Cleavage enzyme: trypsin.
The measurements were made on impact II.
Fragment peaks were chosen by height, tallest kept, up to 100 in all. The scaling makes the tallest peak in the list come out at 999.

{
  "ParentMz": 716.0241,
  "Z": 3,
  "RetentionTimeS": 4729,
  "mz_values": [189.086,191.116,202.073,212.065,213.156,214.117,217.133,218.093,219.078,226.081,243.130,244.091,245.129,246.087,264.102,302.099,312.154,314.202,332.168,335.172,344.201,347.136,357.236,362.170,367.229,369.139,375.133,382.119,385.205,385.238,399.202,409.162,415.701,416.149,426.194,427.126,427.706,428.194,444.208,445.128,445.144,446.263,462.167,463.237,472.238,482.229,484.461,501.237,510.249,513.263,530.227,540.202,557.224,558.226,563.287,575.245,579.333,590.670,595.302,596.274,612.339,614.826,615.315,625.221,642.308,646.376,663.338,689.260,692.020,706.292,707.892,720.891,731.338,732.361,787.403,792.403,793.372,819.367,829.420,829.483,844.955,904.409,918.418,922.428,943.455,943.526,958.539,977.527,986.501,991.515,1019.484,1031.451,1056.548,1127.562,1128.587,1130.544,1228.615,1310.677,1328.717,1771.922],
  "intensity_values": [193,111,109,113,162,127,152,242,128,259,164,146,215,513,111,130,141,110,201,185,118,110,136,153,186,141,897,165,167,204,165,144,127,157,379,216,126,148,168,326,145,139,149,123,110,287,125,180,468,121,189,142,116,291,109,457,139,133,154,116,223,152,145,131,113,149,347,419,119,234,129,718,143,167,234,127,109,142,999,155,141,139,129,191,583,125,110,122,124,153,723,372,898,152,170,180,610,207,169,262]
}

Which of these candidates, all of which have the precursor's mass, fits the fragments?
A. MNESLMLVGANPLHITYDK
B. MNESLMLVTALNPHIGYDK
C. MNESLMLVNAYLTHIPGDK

B. Matched b and y ions stand at 10 for A, 19 for B and 10 for C.

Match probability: 99%
Fragment assignments: 829.420 -> y7; 1056.548 -> y9; 375.133 -> b3; 1019.484 -> b9; 720.891 -> y13++; 1228.615 -> y11; 943.455 -> y8; 246.087 -> b2; 575.245 -> b5; 689.260 -> b6-NH3; 558.226 -> b5-NH3; 482.229 -> y4; 1771.922 -> y16; 226.081 -> internal-NE-H2O; 218.093 -> a2; 706.292 -> b6; 245.129 -> internal-LM; 1310.677 -> y12-NH3; 444.208 -> internal-NESL; 732.361 -> y6; 595.302 -> y5; 614.826 -> y11++; 217.133 -> internal-LM-CO; 1127.562 -> y10; 462.167 -> b4; 244.091 -> internal-NE; 445.144 -> b4-NH3; 819.367 -> b7; 918.418 -> b8; 463.237 -> y8-H2O++; 557.224 -> b5-H2O; 472.238 -> y8++; 314.202 -> internal-LVT; 347.136 -> a3